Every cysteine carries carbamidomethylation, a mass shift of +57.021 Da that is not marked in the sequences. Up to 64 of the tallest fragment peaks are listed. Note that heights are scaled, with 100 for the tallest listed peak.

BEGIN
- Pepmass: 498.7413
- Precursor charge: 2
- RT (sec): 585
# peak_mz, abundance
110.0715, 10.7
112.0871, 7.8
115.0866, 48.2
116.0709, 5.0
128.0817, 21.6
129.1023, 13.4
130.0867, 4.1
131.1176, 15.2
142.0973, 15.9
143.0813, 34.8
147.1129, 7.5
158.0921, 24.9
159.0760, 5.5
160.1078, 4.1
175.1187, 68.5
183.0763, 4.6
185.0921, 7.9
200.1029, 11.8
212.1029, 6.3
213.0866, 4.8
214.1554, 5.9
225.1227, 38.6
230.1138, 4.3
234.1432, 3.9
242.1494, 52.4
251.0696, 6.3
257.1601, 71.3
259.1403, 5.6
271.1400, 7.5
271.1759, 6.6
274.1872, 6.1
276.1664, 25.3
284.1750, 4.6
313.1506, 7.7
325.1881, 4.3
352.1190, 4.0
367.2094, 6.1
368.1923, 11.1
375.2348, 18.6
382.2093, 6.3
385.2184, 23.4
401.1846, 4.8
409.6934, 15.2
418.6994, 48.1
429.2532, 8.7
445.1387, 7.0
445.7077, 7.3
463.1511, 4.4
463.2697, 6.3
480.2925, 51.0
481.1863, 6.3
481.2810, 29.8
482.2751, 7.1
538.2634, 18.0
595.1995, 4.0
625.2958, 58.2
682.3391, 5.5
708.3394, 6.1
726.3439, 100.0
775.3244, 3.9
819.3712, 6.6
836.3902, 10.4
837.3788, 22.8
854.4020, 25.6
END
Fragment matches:
mz,ion
175.1187,y1
276.1664,y2
375.2348,y3
538.2634,y4
625.2958,y5
313.1506,y5^2
726.3439,y6
854.4020,y7
143.0813,b2
271.1400,b3
158.0921,y1-NH3
259.1403,y2-NH3
708.3394,y6-H2O
836.3902,y7-H2O
837.3788,y7-NH3
418.6994,y7-H2O^2
115.0866,a2
200.1029,int AQ
212.1029,int QT-H2O
230.1138,int QT
251.0696,int SM[Dioxidation]
352.1190,int TSM[Dioxidation]
112.0871,immonium R-NH3
Sequence: AAQTSM[Dioxidation]VTR (prob. 0.90)
Mods: dioxidation on M6
Calculated mass: 995.4706 Da
Cleavages seen: 7 of 8
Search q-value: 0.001
Order not shown by the fragments: none

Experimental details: Proteins were digested with trypsin. The measurements used Q Exactive as the mass spectrometer and HCD for fragmentation.